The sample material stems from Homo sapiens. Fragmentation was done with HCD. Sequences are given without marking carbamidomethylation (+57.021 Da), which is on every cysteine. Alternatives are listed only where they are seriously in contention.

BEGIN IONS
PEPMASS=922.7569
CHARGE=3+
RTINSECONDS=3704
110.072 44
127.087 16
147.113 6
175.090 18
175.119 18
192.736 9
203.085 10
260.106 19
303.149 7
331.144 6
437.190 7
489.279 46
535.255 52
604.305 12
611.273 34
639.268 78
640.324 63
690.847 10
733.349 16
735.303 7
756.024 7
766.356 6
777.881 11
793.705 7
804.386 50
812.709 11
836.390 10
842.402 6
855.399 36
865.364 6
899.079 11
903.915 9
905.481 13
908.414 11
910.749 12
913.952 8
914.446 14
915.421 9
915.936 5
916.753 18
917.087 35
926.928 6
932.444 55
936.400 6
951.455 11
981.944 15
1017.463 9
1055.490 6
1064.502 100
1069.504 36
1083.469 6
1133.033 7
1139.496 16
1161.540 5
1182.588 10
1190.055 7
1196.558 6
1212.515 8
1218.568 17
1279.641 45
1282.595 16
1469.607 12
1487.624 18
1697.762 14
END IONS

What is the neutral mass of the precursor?
2765.249 Da, from (m/z − 1.00728) × 3.

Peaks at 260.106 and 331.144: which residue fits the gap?
The separation is 71.038, consistent with alanine (A) at residue mass 71.037.

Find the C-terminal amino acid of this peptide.
Arginine (R)

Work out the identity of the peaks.
y19²⁺: 1064.502
b8: 639.268
y11²⁺: 640.324
y8: 932.444
y9²⁺: 535.255
y7: 804.386
y4: 489.279
y11: 1279.641
imm H: 110.072
y9: 1069.504
y25³⁺: 855.399
precursor-NH3³⁺: 917.087
a8: 611.273
b3: 260.106
precursor-H2O³⁺: 916.753
a2: 175.090
y1: 175.119
b16: 1487.624
y23²⁺: 1218.568
b23²⁺: 1139.496
y25²⁺: 1282.595
y6: 733.349
b20²⁺: 981.944
b18: 1697.762
y5: 604.305
b16-H2O: 1469.607
y26³⁺: 899.079
y14²⁺: 777.881
y17²⁺: 951.455
y12²⁺: 690.847
y24³⁺: 836.390
b2: 203.085
y10: 1182.588
y8-NH3: 915.421
b21²⁺: 1017.463
b13: 1212.515
y20²⁺: 1133.033
a4: 303.149
y22²⁺: 1190.055
y19-H2O²⁺: 1055.490
b12: 1083.469
b10: 865.364
b11: 936.400
b4: 331.144
y15²⁺: 842.402
y16²⁺: 915.936
y21²⁺: 1161.540

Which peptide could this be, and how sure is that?
AMGAGGGHPEAFESSTPLHQAEDSQVR (secure)